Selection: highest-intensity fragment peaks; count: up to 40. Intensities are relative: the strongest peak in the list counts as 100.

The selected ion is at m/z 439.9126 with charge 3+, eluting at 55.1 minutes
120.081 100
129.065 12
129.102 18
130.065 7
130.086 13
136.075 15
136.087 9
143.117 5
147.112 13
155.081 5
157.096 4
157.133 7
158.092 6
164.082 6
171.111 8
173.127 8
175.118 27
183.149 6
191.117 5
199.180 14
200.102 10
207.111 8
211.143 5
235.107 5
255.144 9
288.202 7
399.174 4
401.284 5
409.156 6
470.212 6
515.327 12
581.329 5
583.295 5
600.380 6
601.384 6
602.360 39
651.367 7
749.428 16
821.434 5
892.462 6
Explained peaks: 120.08 is F immonium, 129.10 is y1-H2O+, 136.08 is Y immonium, 130.09 is y1-NH3+, 147.11 is y1+, 200.10 is internal GAA, 171.11 is b2+, 892.46 is y7+, 470.21 is internal AFNH, 821.43 is y6+, 143.12 is a2+, 399.17 is internal FNH
First choice: LGAALAFNHIYK
Confidence in the match: fairly high, 90%
PTMs: none
Elemental formula: C63H96N16O15
Share of listed intensity explained: 44%
Source protein: DNA-dependent protein kinase catalytic subunit (Prkdc, P97313)
Protein positions: 1073-1084
Organism: Mus musculus

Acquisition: The origin of the sample is Mus musculus. Recorded for this sample: material: male germ cells; fraction: fraction 5. Digest: trypsin. Spectra from Q Exactive HF, fragmentation method HCD.